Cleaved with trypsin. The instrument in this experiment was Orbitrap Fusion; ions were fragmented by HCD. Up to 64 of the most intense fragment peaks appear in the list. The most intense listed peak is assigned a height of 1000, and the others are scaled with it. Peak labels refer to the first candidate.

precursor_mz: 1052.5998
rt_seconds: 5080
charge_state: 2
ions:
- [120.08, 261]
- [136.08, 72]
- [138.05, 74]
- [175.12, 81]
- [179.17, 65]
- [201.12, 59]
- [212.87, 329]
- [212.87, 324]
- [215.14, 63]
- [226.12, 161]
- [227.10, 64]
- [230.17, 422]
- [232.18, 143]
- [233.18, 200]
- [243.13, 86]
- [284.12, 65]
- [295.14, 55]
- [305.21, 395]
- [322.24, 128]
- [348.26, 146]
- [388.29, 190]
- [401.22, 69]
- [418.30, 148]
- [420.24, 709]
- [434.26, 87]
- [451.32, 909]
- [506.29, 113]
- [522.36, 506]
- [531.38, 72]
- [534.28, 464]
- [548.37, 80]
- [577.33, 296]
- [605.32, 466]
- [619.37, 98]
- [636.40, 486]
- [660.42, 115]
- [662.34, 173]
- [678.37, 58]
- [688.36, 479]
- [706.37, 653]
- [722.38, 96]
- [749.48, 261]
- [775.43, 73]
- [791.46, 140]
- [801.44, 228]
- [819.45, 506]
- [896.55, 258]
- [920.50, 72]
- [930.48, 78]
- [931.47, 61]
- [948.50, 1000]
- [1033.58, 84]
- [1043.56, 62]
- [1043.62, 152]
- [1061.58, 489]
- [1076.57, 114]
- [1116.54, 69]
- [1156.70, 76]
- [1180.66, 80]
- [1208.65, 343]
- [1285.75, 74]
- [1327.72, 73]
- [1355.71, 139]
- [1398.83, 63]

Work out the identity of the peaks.
| m/z | ion |
|---|---|
| 120.08 | F immonium |
| 215.14 | TI internal |
| 243.13 | IE internal |
| 295.14 | FF internal |
| 305.21 | whole tag |
| 420.24 | b(1) |
| 451.32 | y(1) |
| 506.29 | a(2) |
| 522.36 | y(2) |
| 534.28 | b(2) |
| 577.33 | a(3) |
| 605.32 | b(3) |
| 619.37 | y(3)-NH3 |
| 636.40 | y(3) |
| 678.37 | a(4) |
| 688.36 | b(4)-H2O |
| 706.37 | b(4) |
| 749.48 | y(4) |
| 791.46 | a(5) |
| 801.44 | b(5)-H2O |
| 819.45 | b(5) |
| 896.55 | y(5) |
| 920.50 | a(6) |
| 930.48 | b(6)-H2O |
| 931.47 | b(6)-NH3 |
| 948.50 | b(6) |
| 1033.58 | a(7) |
| 1043.56 | b(7)-H2O |
| 1043.62 | y(6) |
| 1061.58 | b(7) |
| 1156.70 | y(7) |
| 1180.66 | a(8) |
| 1208.65 | b(8) |
| 1285.75 | y(8) |
| 1327.72 | a(9) |
| 1355.71 | b(9) |
| 1398.83 | y(9) |

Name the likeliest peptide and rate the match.
[TMTpro]-DNATIELFFLNAK[TMTpro]
Confidence: 99%
Alternatives: none found